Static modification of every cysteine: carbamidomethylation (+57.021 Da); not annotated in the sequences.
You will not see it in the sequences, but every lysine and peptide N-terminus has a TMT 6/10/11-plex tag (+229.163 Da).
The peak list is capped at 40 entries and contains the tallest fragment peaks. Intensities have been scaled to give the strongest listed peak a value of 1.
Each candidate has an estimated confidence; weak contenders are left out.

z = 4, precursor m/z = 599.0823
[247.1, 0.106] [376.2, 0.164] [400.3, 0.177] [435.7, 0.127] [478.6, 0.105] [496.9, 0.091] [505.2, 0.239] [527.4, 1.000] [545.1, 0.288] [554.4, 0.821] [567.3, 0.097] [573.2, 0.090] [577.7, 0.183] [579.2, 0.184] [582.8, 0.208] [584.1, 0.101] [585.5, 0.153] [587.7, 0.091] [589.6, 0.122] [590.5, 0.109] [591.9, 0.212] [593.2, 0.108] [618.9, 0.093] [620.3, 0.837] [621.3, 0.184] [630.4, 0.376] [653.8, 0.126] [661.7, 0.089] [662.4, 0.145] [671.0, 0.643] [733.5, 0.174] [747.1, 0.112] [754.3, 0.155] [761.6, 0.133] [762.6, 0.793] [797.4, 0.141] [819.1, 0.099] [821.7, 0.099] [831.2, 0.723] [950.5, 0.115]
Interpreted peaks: 376.2 is y1; 505.2 is y2; 620.3 is y3; 733.5 is y4; 435.7 is y5(2+); 671.0 is y9(2+); 527.4 is b6(2+); 762.6 is b10(2+); 831.2 is b11(2+); 554.4 is b11(3+); 630.4 is b13(3+) or y13(3+); 621.3 is y3+i
Shortlist:
#1 YLYLRN[Deamidated]NQIDHIDEK (confidence 0.85)
#2 YLYLRNN[Deamidated]QIDHIDEK (confidence 0.05)
Positional isomers that this scan does not fully resolve.
Theoretical neutral mass: 2392.2793 Da
Mass error: +8.7 ppm
Bonds covered: 6 of 14
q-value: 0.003
Precursor neutral mass: 2392.300 Da
Order not fixed by the main ion series: Y1-N6, N7-D10

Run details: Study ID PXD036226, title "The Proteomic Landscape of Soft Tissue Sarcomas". Taxonomy: Homo sapiens. FFPE deparaffinisation, heat lysis, FASP trypsin digestion, TMT 11-plex labelling with pooled reference (131C), high-pH reversed-phase fractionation into 10 fractions, nanoLC on C18 50 cm, Orbitrap Fusion Lumos SPS-MS3. The proteins underwent trypsin digestion. Measured on Orbitrap Fusion Lumos (CID). Low-resolution MS/MS; allow 0.5 m/z on fragment masses.